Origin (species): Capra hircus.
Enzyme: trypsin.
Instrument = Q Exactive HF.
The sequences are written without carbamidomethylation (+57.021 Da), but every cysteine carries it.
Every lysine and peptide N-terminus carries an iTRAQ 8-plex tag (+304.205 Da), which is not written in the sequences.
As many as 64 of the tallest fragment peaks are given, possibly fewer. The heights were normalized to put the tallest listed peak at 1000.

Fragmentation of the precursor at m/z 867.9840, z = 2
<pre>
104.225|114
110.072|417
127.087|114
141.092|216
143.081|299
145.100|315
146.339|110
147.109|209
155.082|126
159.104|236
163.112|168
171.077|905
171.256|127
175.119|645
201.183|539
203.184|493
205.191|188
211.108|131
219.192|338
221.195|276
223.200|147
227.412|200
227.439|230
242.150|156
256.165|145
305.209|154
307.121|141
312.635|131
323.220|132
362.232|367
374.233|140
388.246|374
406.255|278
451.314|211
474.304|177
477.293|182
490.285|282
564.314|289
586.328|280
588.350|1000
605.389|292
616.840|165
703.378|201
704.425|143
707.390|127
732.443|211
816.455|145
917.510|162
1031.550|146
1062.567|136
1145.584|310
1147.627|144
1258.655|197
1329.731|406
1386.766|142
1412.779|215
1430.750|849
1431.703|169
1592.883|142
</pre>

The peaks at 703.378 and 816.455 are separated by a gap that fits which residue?
The residue matching the gap of 113.077 is leucine or isoleucine (L/I), residue mass 113.084.

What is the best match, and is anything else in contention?
TALNNTLDLSNVR [near certain]

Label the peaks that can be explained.
175.119 is y1, 588.350 is y5, 703.378 is y6, 816.455 is y7, 917.510 is y8, 1031.550 is y9, 1145.584 is y10, 1258.655 is y11, 1329.731 is y12, 406.255 is b1, 477.293 is b2, 704.425 is b4, 1147.627 is b8

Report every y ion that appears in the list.
y1, y5, y6, y7, y8, y9, y10, y11 and y12.